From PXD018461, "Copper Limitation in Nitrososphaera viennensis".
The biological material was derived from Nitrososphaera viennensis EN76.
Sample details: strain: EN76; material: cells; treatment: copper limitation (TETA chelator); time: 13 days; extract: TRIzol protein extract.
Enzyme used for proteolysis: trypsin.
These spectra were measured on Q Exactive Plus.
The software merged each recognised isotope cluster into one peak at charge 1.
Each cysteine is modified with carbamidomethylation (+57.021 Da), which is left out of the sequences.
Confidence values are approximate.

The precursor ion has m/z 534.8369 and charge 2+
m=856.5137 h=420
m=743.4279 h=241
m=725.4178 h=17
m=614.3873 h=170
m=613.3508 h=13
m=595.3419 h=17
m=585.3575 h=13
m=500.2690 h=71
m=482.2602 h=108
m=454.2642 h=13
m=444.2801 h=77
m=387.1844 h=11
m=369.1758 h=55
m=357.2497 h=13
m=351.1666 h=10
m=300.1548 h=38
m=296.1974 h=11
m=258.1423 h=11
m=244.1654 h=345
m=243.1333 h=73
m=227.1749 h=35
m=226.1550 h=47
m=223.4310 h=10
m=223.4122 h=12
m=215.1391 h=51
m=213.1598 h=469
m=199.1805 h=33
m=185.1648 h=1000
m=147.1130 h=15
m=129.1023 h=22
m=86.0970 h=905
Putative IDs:
1) VIIEGISLPK (99%)
Modified residues: none
Elemental formula: C50H89N11O14
Theoretical neutral mass: 1067.6590 Da
Cleavages seen: 7 of 9
Protein: Uncharacterized protein (NVIE_008290, A0A060HPB3)
Residues: 66-75
Order not shown by the fragments: V1-I2, G5-I6
Explained peaks:
ion	m/z
y1	147.1130
y2	244.1654
y3	357.2497
y4	444.2801
y6	614.3873
y7	743.4279
y8	856.5137
b2	213.1598
y1-H2O	129.1023
y2-H2O	226.1550
y7-H2O	725.4178
a2	185.1648
II-CO internal	199.1805
IE-CO internal	215.1391
II internal	227.1749
IE internal	243.1333
GIS internal	258.1423
IEG internal	300.1548
EGIS internal	387.1844
L/I immonium	86.0970